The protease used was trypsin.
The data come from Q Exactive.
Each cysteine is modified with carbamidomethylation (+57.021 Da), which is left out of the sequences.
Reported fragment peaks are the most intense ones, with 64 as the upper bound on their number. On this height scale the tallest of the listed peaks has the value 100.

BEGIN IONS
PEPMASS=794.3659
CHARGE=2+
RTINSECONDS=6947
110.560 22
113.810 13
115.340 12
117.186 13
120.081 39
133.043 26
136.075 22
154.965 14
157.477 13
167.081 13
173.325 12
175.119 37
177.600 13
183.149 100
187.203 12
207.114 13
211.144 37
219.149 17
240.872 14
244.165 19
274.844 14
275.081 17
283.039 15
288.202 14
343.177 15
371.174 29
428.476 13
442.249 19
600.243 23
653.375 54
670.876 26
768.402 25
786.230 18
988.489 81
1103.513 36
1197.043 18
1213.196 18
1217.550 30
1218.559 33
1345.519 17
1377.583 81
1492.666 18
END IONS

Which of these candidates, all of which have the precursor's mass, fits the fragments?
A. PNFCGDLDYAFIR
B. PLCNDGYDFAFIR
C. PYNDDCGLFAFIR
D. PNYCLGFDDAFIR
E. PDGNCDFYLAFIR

Answer: B (PLCNDGYDFAFIR). Matched ions (b and y): 2 for A, 11 for B, 3 for C, 2 for D and 2 for E.

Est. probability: 99%
Explained peaks: y(1) at 175.119, y(2) at 288.202, y(5) at 653.375, y(6) at 768.402, y(8) at 988.489, y(9) at 1103.513, y(10) at 1217.550, y(11) at 1377.583, b(2) at 211.144, b(3) at 371.174, b(5) at 600.243, a(2) at 183.149, a(3) at 343.177, internal CN at 275.081, imm(F) at 120.081, imm(C(cam)) at 133.043, imm(Y) at 136.075, y(10) iso1 at 1218.559